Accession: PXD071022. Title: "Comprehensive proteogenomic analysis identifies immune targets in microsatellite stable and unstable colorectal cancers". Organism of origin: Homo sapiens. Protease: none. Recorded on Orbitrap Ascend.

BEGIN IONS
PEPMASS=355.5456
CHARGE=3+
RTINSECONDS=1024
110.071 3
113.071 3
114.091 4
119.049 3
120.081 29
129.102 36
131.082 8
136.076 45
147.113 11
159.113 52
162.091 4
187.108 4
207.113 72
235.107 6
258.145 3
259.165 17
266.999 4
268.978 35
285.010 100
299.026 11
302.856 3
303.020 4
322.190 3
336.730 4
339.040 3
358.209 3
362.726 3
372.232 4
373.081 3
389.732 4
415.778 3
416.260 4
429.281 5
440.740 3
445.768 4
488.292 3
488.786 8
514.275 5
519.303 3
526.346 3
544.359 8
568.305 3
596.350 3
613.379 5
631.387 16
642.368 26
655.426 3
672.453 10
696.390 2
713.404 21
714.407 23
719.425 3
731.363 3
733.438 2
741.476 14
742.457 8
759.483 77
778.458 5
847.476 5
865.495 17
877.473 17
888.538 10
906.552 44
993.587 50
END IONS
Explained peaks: 147.113 y1 +K; 544.359 y4 +RIQ; 672.453 y5 +K; 336.730 y5++; 759.483 y6 +S; 906.552 y7 +F; 302.856 y7+++; 993.587 y8 +S; 129.102 y1-H2O; 258.145 y2-NH3; 526.346 y4-H2O; 655.426 y5-NH3; 741.476 y6-H2O; 742.457 y6-NH3; 888.538 y7-H2O; 488.292 y8-H2O++; 488.786 y8-NH3++; 131.082 a2; 519.303 int FSKR; 120.081 Imm-F
Peptide candidates:
  ASFSKRIQK, probability 99%
Modified residues: none; Formula: C47H81N15O13; Intensity explained: 37%; Bond coverage: 6 of 8; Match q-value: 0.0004; Species: Homo sapiens; Precursor neutral mass: 1063.615 Da; Order not fixed by the main ion series: R6-Q8